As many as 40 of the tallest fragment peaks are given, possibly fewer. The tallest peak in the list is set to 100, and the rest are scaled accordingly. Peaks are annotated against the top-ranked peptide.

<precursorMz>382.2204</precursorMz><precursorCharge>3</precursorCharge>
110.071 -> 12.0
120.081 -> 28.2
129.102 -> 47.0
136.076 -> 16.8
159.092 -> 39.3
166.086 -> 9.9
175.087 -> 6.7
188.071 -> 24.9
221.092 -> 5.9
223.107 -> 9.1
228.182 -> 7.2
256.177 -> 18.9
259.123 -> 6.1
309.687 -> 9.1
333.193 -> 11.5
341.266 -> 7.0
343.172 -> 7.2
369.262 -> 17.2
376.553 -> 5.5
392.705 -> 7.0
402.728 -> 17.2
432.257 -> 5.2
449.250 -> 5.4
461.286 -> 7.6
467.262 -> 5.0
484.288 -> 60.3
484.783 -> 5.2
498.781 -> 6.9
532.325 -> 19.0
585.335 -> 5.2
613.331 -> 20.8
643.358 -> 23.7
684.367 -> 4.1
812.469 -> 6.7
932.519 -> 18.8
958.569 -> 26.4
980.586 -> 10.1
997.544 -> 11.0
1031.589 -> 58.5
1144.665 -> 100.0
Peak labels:
y2	333.193
y3	461.286
y4	532.325
b2	256.177
b3	369.262
b4	484.288
b5	613.331
b6	684.367
b7	812.469
y5-H2O	643.358
b2-NH3 2+	120.081
b4-NH3	467.262
a2	228.182
a3	341.266
a5	585.335
W immonium	159.092
Candidates: {"RVIDEAKKW": "99%"}
Elemental formula: C52H85N15O14
Theoretical neutral mass: 1143.6400 Da
Share of listed intensity explained: 39%
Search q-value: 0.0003
Species: Homo sapiens
Neutral mass: 1143.639 Da
Stretches of unproven order: R1-V2, K8-W9

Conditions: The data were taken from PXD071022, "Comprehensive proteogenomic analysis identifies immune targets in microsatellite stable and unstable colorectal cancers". In terms of species, the sample is from Homo sapiens. The sample: material: primary tumor tissue (colon); clinical group: colorectal adenocarcinoma; extract: HLA class I peptides (W6/32 immunoprecipitation). The analysis was done without digesting the sample with a protease. Data were collected on Orbitrap Ascend.